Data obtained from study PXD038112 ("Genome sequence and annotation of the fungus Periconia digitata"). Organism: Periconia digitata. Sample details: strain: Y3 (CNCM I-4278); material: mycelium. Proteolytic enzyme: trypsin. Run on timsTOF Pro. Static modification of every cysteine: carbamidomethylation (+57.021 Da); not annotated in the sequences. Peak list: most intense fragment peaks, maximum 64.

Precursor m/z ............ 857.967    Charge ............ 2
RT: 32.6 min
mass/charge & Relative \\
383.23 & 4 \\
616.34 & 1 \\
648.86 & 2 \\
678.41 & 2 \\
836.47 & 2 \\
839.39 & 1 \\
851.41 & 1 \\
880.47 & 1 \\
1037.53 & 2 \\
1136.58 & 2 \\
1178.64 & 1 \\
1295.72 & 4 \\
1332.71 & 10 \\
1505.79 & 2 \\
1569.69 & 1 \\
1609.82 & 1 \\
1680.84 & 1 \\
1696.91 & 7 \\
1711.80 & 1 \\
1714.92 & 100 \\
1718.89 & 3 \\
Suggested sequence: PLATPVVSDGAGLLYNK
Est. probability: 0.90
Modifications: none | Formula: C78H127N19O24 | Calculated monoisotopic mass: 1713.9301 Da | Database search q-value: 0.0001 | Protein match: Replication termination factor 2 (PDIGIT_LOCUS13442, A0A9W4XYS0) | Protein's organism: Periconia digitata | Neutral mass: 1713.919 Da | Residues whose order the peaks leave open: P1-T4, P5-V6, S8-D9, G10-L13, L14-K17
Peaks accounted for:
ion	m/z
y10	1037.53
y11	1136.58
y13	1332.71
b4	383.23
b7	678.41
b9	880.47
b13	1178.64
precursor	1714.92